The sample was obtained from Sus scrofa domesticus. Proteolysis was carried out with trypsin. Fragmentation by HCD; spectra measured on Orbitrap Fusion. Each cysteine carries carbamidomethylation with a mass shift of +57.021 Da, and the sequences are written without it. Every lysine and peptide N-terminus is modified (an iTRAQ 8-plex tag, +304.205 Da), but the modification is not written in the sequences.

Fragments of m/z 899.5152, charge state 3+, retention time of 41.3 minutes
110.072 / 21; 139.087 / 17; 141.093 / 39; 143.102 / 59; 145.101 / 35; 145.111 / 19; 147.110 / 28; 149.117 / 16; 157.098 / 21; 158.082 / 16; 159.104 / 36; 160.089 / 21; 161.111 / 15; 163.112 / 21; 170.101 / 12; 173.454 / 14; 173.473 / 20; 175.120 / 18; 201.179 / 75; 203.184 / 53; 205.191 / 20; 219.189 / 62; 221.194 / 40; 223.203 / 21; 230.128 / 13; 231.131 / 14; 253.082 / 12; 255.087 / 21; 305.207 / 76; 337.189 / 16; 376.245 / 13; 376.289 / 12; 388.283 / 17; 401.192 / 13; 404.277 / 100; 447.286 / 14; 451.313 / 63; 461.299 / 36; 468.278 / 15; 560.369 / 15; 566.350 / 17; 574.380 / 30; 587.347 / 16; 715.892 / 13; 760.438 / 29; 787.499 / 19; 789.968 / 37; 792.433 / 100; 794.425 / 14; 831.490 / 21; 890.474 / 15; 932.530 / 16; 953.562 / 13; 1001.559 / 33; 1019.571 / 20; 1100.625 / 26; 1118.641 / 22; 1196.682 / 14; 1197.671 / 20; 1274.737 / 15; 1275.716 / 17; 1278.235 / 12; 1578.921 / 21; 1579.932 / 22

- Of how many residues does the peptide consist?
  18 amino acid residues.

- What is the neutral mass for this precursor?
  Neutral mass = 3 × (m/z − 1.00728) = 2695.524 Da.

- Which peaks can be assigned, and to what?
  y1 451.313, y2 566.350, y4 792.433, y9 1578.921, y9++ 789.968, b1 404.277, b2 461.299, b3 574.380, b5 760.438, b6 831.490, b7 932.530, b8 1019.571, b9 1118.641, b8-H2O 1001.559, b9-H2O 1100.625, b10-H2O 1197.671, a1 376.289, y9 iso1 1579.932

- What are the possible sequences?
  VGLGEATSVPGTVKPEDK - 99%

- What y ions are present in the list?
  y1, y2, y4 and y9.

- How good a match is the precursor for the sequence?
  Compared with the calculated m/z (899.5248), the error amounts to -10.6 ppm.

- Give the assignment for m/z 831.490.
  Assignment for m/z 831.490: b6, i.e. the first 6 residues (VGLGEA), charge 1+.